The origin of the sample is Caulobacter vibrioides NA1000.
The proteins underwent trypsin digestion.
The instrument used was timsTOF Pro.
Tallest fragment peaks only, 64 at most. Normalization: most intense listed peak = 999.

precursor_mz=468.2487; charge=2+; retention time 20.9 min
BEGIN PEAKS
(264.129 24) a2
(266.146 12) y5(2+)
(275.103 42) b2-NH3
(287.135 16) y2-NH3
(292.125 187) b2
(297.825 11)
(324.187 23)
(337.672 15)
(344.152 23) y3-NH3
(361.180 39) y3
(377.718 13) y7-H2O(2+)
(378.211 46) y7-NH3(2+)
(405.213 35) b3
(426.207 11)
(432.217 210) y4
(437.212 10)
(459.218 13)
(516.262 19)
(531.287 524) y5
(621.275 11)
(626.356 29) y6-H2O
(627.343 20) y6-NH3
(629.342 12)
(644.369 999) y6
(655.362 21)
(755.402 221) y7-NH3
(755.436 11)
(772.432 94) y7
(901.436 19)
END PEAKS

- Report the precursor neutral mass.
  The neutral mass is 934.483 Da, from (m/z − 1.00728) × 2.

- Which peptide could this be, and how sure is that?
  1) YQIVAGER [99%]